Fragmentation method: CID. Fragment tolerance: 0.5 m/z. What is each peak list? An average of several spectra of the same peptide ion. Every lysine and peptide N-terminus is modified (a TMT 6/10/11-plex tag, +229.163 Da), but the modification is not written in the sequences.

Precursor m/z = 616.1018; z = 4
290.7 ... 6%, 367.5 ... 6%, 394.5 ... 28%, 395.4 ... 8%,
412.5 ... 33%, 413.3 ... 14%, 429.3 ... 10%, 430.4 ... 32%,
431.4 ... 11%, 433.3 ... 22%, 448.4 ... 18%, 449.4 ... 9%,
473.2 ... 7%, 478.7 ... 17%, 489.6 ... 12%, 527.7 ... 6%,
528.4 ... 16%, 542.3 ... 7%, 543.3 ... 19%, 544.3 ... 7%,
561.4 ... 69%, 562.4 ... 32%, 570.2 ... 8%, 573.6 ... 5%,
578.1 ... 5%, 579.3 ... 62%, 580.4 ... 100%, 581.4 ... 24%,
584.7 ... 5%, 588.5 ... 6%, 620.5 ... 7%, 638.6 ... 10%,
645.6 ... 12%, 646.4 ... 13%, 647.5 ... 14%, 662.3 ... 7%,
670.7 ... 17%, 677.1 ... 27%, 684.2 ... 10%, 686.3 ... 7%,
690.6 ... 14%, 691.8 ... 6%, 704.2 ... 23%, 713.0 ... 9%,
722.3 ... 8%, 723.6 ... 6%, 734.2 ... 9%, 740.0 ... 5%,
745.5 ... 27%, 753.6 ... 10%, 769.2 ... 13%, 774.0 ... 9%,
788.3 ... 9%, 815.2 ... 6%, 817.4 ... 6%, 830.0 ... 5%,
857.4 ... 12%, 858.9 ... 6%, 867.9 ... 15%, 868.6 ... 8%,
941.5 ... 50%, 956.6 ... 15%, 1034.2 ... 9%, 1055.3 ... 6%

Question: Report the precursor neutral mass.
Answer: Applying (m/z − 1.00728) × 4 yields 2460.378 Da.

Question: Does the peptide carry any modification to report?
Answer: The answer is no.

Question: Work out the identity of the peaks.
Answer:
| m/z | ion |
|---|---|
| 433.3 | y2 +GK |
| 580.4 | y3 +F |
| 290.7 | y3^2+ |
| 561.4 | y8^2+ |
| 647.5 | y10^2+ +AT |
| 704.2 | y11^2+ +I |
| 753.6 | y12^2+ +V |
| 857.4 | b6 |
| 956.6 | b7 +V |
| 620.5 | b10^2+ +VIA |
| 817.4 | b14^2+ |
| 867.9 | b15^2+ +T |
| 941.5 | b16^2+ +F |
| 690.6 | b12-18^2+ |
| 740.0 | b13-18^2+ |
| 581.4 | y3 iso1 |

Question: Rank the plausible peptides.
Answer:
  QGEIEAVVIATGVHTFFGK: confident, 99%

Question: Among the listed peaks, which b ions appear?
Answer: b6, b7, b10, b14, b15 and b16.